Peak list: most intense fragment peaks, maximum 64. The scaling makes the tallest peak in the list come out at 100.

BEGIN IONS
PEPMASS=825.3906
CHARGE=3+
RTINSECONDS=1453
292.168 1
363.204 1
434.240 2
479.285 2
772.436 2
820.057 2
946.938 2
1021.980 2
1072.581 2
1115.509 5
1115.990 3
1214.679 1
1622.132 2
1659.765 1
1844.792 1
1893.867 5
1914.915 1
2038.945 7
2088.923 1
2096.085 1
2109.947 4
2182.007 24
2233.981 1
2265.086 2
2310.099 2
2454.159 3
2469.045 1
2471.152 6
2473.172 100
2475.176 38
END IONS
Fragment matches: 772.436 [y_7], 1893.867 [y_16], 292.168 [b_2 +YK], 363.204 [b_3 +A], 434.240 [b_4 +A], 1844.792 [b_16], 1115.990 [b_19 2+ +C[+57.0215]LL]
Peptide call: YKAAFTEC[+57.0215]C[+57.0215]QAADK[+58.0055]AAC[+57.0215]LLPK (prob. 35%)
Precursor neutral mass: 2473.150 Da

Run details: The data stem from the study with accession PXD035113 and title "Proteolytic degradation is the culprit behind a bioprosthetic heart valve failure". Organism: Homo sapiens. Leaflet tissue homogenised in T-PER with protease inhibitors, acetone precipitation, urea, DTT/iodoacetamide, trypsin digestion, C18 ZipTip desalting; nanoUHPLC C18 (Bruker Fifteen column), timsTOF Pro DDA-PASEF, positive mode. Proteins were proteolysed with trypsin.